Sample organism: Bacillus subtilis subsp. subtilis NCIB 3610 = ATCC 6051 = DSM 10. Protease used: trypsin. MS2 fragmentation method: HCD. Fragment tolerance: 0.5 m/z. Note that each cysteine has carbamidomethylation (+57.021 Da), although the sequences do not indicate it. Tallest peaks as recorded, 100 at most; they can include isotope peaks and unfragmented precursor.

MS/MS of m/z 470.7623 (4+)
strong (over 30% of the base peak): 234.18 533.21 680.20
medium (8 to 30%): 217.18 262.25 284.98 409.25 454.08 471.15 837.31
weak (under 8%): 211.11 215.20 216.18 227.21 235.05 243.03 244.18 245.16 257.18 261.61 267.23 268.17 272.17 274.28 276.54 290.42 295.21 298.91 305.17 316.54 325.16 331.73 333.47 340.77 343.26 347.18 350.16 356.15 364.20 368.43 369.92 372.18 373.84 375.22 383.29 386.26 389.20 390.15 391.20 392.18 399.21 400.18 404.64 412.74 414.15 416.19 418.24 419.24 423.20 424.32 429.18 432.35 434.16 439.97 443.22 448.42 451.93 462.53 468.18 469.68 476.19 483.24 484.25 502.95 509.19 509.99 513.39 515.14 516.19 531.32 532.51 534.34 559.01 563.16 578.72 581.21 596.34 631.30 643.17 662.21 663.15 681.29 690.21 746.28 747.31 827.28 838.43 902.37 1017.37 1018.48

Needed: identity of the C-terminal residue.
The residue is lysine (K).

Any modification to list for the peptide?
None to report.

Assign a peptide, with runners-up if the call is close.
KKEPIPAVDGVDFHISK (0.99)

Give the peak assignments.
217.18 y2-NH3
234.18 y2
1017.37 y9
1018.48 y9 isotope

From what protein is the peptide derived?
Oligopeptide transport ATP-binding protein AppD (appD, P42064), residues 17 to 33.